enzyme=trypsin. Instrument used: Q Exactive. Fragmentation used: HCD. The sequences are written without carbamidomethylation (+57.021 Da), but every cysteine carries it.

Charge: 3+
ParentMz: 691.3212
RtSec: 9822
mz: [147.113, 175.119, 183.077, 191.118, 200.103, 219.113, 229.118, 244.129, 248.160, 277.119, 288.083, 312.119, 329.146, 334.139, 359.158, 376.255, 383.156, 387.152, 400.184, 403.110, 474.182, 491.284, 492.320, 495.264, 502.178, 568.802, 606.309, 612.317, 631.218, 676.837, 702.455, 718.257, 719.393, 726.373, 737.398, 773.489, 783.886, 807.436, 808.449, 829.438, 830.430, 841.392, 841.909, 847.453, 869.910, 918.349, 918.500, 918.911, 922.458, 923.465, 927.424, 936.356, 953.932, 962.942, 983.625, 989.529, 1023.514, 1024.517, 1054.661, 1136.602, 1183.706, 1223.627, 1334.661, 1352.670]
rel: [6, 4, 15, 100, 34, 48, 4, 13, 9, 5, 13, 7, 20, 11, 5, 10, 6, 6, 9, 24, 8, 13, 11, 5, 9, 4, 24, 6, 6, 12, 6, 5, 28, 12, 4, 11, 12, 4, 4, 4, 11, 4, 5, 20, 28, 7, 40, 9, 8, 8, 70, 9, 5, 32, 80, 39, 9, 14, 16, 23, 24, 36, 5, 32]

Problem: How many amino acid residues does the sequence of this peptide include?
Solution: Residue count: 19.

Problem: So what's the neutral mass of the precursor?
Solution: 2070.942 Da, found by subtracting 1.00728 from the m/z and multiplying the difference by 3.

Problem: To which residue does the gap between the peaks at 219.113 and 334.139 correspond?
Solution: With a residue mass of 115.027, aspartate (D) matches the gap of 115.026.

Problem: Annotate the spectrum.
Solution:
147.113: y1 +K
248.160: y2 +T
376.255: y3 +K
491.284: y4 +D
606.309: y5 +D
719.393: y6 +I
847.453: y7 +Q
989.529: y9 +AA
495.264: y9²⁺
1136.602: y10 +F
568.802: y10²⁺
1223.627: y11 +S
612.317: y11²⁺
1352.670: y12 +E
676.837: y12²⁺
726.373: y13²⁺ +V
783.886: y14²⁺ +D
841.392: y15²⁺ +D
869.910: y16²⁺ +G
927.424: y17²⁺ +D
962.942: y18²⁺ +A
219.113: b2 +FA
334.139: b3 +D
936.356: b9
829.438: y7-H2O
830.430: y7-NH3
1334.661: y12-H2O
918.911: y17-NH3²⁺
953.932: y18-H2O²⁺
918.349: b9-H2O
191.118: a2
200.103: int. AQ
229.118: int. VE
288.083: int. DGD
359.158: int. DDK
387.152: int. GDDV
403.110: int. DGDD

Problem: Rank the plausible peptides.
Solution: FADGDDVESFAAQIDDKTK
Reliability: secure, 99%
Probable co-eluting peptide: SGVLTDAAFTELR, charge 2, m/z 690.36; its peaks: y1 175.119, b3 244.129, y7 807.436, y8 922.458, y9 1023.514